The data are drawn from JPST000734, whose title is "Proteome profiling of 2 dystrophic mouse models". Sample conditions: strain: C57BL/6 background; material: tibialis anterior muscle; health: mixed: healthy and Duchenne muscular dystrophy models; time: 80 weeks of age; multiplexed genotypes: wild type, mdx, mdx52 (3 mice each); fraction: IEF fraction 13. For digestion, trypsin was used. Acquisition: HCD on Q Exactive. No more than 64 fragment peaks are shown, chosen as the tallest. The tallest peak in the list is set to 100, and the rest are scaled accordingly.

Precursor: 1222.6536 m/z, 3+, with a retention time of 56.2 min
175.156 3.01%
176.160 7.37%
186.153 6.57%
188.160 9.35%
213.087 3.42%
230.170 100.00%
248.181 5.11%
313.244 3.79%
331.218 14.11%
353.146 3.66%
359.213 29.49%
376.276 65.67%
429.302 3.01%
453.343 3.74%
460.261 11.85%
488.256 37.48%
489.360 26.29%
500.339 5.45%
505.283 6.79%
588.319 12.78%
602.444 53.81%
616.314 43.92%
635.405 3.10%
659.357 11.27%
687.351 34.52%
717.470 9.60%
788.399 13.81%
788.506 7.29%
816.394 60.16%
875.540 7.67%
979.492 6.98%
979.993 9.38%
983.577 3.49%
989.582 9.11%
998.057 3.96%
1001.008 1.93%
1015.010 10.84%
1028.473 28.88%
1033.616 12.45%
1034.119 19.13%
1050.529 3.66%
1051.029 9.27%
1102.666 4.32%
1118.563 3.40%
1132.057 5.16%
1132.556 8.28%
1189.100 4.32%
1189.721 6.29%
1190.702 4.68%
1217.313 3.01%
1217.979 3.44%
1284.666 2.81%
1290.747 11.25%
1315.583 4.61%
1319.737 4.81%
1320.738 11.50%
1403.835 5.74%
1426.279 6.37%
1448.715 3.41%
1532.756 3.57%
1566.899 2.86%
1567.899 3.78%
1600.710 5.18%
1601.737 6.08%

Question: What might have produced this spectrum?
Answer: (tmt)-EEQAEPDGTEVADK(tmt)AAYLTSLNSADLLK(tmt) (0.99)

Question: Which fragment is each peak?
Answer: 376.276: y1 +K(tmt) | 489.360: y2 +L | 602.444: y3 +L | 717.470: y4 +D | 788.506: y5 +A | 875.540: y6 +S | 989.582: y7 +N | 1102.666: y8 +L | 1290.747: y10 +TS | 1403.835: y11 +L | 1566.899: y12 +Y | 1033.616: y15++ +K(tmt)AA | 1319.737: y21++ | 359.213: b1 +(tmt)-E | 488.256: b2 +E | 616.314: b3 +Q | 687.351: b4 +A | 816.394: b5 +E | 1028.473: b7 +PD | 1315.583: b10 +GTE | 1600.710: b13 +VAD | 979.492: b14++ +K(tmt) | 1015.010: b15++ +A | 1050.529: b16++ +A | 1132.057: b17++ +Y | 1532.756: b25++ | 331.218: a1 | 460.261: a2 | 588.319: a3 | 659.357: a4 | 788.399: a5 | 213.087: int PD | 429.302: int K(tmt)A | 500.339: int K(tmt)AA | 230.170: whole tag | 979.993: b14++ iso1 | 1034.119: y15++ iso1 | 1132.556: b17++ iso1 | 1567.899: y12 iso1

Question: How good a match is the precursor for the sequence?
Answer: m/z calculated: 1222.6503. Resulting error: +2.7 ppm.

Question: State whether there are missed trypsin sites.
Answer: Yes, 1: after K14.

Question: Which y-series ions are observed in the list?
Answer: y1, y2, y3, y4, y5, y6, y7, y8, y10, y11, y12, y15 and y21.

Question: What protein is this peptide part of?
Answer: Myosin-4 (Myh4, Q5SX39), residues 373 to 400.